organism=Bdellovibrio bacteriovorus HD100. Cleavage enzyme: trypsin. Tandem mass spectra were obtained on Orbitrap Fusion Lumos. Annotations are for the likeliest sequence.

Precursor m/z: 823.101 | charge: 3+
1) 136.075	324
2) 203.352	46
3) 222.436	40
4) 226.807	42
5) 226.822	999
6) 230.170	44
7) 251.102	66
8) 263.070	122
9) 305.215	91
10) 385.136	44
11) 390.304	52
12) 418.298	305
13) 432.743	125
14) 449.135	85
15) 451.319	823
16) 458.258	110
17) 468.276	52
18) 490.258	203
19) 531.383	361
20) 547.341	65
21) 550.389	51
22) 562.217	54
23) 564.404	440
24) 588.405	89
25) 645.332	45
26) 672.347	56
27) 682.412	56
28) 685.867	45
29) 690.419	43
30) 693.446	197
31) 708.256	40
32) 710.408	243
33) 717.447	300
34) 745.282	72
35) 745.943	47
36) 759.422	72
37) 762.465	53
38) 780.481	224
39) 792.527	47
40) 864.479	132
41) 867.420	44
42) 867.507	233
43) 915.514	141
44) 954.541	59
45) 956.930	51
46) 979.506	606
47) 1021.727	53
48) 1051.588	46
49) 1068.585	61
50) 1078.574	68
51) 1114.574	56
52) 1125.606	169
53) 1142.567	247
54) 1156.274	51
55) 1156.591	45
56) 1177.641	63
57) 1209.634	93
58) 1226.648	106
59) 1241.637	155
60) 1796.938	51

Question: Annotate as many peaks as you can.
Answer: [(136.075, "Y immonium"), (263.070, "internal M[+15.9949]D"), (305.215, "whole tag"), (390.304, "a1"), (418.298, "b1"), (449.135, "internal GEM[+15.9949]D"), (451.319, "y1"), (531.383, "b2"), (564.404, "y2"), (588.405, "b3"), (693.446, "y3"), (717.447, "b4"), (762.465, "y4-H2O"), (780.481, "y4"), (864.479, "b5"), (867.420, "y13-NH3 2+"), (867.507, "y5"), (915.514, "b6-CH4SO"), (954.541, "y6"), (979.506, "b6"), (1068.585, "y7"), (1078.574, "b7-CH4SO"), (1114.574, "a7"), (1125.606, "y8"), (1142.567, "b7"), (1177.641, "b8-CH4SO"), (1209.634, "y9-NH3"), (1226.648, "y9"), (1241.637, "b8")]

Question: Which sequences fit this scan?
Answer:
1. [+304.2071]-LLGEM[+15.9949]DYVTGNSSSELK[+304.2071] [0.99]

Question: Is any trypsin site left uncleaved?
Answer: None present.

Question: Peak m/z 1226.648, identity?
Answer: The peak at m/z 1226.648 comes from y9, that is, the last 9 residues (TGNSSSELK), charge 1+.

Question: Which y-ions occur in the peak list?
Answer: y1, y2, y3, y4, y5, y6, y7, y8 and y9.

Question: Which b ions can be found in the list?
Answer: b1, b2, b3, b4, b5, b6, b7 and b8.